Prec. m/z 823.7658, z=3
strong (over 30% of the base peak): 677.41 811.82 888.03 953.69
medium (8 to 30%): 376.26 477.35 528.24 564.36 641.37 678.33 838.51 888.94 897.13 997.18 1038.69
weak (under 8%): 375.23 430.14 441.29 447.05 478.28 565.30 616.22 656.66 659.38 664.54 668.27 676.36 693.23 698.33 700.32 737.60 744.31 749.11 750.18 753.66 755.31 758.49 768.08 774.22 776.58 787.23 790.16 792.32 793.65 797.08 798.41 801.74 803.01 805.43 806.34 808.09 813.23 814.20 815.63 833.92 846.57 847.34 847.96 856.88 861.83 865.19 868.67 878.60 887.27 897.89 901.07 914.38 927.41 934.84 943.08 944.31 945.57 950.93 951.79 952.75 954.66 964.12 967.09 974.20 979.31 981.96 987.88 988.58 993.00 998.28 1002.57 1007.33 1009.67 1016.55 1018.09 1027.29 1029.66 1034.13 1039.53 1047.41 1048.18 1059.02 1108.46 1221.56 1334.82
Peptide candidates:
1) TSQIGESFEEILEETVISTK[TMT6plex], 90%
Modifications: a TMT 6/10/11-plex tag on K20; Calculated monoisotopic mass: 2468.2737 Da; Taxon: Homo sapiens; Neutral mass: 2468.276 Da; Stretches of unproven order: T1-I4, G5-E6, S7-E10, L12-T15
Annotation:
m/z 376.26: y1
m/z 477.35: y2
m/z 564.36: y3
m/z 677.41: y4
m/z 776.58: y5
m/z 430.14: b4
m/z 616.22: b6
m/z 1108.46: b10
m/z 1221.56: b11
m/z 847.34: b15++
m/z 897.13: b16++
m/z 953.69: b17++
m/z 997.18: b18++
m/z 838.51: b15-H2O++
m/z 888.03: b16-H2O++
m/z 1038.69: b19-H2O++
m/z 478.28: y2 13C
m/z 565.30: y3 13C
m/z 678.33: y4 13C

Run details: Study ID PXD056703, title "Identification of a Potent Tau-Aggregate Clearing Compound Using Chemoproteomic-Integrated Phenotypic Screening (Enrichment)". The sample is from Homo sapiens. Sample conditions: strain: SH-SY5Y; material: cell lysate; extract: streptavidin enrichment of probe-labelled proteins. Protease: trypsin. Instrument used: Orbitrap Fusion Lumos. Fragmentation used: CID. Expect fragment mass errors of up to 0.5 m/z.